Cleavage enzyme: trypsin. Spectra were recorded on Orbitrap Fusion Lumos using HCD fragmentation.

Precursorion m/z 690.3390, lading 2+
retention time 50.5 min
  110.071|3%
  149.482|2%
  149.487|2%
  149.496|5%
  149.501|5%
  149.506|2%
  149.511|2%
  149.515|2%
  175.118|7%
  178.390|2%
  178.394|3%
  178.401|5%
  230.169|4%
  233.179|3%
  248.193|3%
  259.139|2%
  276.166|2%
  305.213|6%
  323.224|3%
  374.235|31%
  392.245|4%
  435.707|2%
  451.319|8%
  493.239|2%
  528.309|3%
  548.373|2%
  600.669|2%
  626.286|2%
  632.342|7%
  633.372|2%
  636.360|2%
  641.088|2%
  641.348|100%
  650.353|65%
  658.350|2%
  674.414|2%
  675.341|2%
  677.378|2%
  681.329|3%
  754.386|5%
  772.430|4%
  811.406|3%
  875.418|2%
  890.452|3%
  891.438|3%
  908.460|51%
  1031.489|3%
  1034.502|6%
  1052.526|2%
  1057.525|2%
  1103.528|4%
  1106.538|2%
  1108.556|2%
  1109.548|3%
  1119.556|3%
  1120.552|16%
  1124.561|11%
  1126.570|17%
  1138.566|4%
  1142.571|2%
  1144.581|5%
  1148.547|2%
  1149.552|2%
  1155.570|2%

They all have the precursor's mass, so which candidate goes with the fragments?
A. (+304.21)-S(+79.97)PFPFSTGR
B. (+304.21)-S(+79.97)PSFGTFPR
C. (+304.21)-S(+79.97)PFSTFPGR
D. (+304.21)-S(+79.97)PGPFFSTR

(D)

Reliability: 0.99
Fragment matches: 641.348 -> prec-H3PO4++, 908.460 -> y8, 175.118 -> y1, 305.213 -> whole tag, 754.386 -> y6, 772.430 -> b5-H3PO4, 890.452 -> y8-H2O, 681.329 -> prec-H2O++, 891.438 -> y8-NH3, 811.406 -> y7, 528.309 -> b3-H3PO4, 626.286 -> b3, 276.166 -> y2, 493.239 -> y4-NH3, 259.139 -> y2-NH3